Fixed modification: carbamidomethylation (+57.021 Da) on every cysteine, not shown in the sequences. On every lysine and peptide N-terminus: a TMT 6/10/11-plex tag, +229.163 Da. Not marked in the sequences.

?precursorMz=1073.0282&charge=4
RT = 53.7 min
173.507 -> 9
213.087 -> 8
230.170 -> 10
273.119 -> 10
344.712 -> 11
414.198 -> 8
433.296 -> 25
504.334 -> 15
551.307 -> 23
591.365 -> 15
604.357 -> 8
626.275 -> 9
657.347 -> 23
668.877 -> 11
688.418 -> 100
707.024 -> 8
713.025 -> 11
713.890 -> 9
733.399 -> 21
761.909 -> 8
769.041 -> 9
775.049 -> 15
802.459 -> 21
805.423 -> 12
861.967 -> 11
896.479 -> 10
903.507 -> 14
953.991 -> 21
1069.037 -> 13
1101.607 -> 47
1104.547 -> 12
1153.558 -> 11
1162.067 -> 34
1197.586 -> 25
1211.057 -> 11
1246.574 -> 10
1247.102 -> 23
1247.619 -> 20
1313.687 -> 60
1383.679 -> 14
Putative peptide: YTLENKEEGSLS[Phospho]DTEADAVSGQLPDPTTNPSAGK
Confidence: fairly confident
Modified residues: phosphorylation on S12
Formula: C171[13C]12H294N42[15N]3O70P
Calculated monoisotopic mass: 4288.0880 Da
Matched intensity: 84%
Backbone bonds with an ion: 17 of 33
Protein: Leucine-rich repeat-containing protein 47 (LRRC47, Q8N1G4)
Protein positions: 509-542
Organism: Homo sapiens
Annotation:
173.507 -> 9 none
213.087 -> 8 internal PD
230.170 -> 10 cleaved tag
273.119 -> 10 internal SGQ
344.712 -> 11 y5^2
414.198 -> 8 internal PTTN
433.296 -> 25 y2
504.334 -> 15 y3
551.307 -> 23 y9^2
591.365 -> 15 y4
604.357 -> 8 b6^2
626.275 -> 9 internal PDPTTN
657.347 -> 23 y11^2
668.877 -> 11 b7^2
688.418 -> 100 y5
707.024 -> 8 none
713.025 -> 11 none
713.890 -> 9 y12^2
733.399 -> 21 b8^2
761.909 -> 8 b9^2
769.041 -> 9 none
775.049 -> 15 none
802.459 -> 21 y6
805.423 -> 12 b10^2
861.967 -> 11 b11^2
896.479 -> 10 b12-H3PO4^2
903.507 -> 14 y7
953.991 -> 21 b13-H3PO4^2
1069.037 -> 13 b15-H3PO4^2
1101.607 -> 47 y9
1104.547 -> 12 b16-H3PO4^2
1153.558 -> 11 none
1162.067 -> 34 b17-H3PO4^2
1197.586 -> 25 b18-H3PO4^2
1211.057 -> 11 b17^2
1246.574 -> 10 b18^2
1247.102 -> 23 none
1247.619 -> 20 none
1313.687 -> 60 y11
1383.679 -> 14 none

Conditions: Material from Homo sapiens was analysed. Recorded for this sample: material: pituitary tumour tissue; clinical group: non-functioning pituitary tumour; extract: TiO2 phosphopeptide enrichment; tmt channels: non-invasive/non-recurrent (126), invasive (127, 129), recurrent (130); fraction: bRPLC fraction 2. Cleavage enzyme: trypsin. The instrument in this experiment was LTQ Orbitrap; ions were fragmented by HCD.